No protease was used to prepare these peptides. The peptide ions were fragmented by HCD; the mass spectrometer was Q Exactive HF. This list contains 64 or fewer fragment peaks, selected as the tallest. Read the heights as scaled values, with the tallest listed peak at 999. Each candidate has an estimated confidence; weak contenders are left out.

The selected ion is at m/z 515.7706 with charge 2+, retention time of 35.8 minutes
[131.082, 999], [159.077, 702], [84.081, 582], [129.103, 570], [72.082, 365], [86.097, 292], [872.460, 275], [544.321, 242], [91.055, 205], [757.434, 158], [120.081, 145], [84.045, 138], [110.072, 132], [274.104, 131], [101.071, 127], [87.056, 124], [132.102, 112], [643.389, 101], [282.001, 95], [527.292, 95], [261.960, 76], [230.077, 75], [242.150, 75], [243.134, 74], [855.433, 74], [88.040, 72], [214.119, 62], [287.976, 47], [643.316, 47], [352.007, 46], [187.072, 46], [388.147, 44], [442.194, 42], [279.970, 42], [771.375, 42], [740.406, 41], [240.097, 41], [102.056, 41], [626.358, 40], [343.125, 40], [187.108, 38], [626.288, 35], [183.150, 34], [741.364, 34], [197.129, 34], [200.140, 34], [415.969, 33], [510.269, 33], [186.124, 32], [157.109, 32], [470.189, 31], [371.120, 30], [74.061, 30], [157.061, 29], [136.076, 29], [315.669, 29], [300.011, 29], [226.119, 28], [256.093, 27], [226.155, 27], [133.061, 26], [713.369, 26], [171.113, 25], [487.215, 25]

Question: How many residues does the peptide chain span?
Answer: 9 amino acid residues.

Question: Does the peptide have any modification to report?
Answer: No, none.

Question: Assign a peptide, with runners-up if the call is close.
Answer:
- SADNVRQQL | 0.99

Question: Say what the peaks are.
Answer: 72.082 = immonium V, 84.045 = immonium Q-NH3, 86.097 = immonium L/I, 87.056 = immonium N, 88.040 = immonium D, 101.071 = immonium Q, 131.082 = a2, 132.102 = y1, 159.077 = b2, 186.124 = int NV-CO, 187.072 = int AD, 214.119 = int NV, 230.077 = int DN, 242.150 = y2-H2O, 243.134 = y2-NH3, 256.093 = b3-H2O, 274.104 = b3, 371.120 = b4-NH3, 388.147 = b4, 470.189 = b5-NH3, 487.215 = b5, 527.292 = y4-NH3, 544.321 = y4, 626.288 = b6-NH3, 626.358 = y5-NH3, 643.316 = b6, 643.389 = y5, 740.406 = y6-NH3, 757.434 = y6, 771.375 = b7, 855.433 = y7-NH3, 872.460 = y7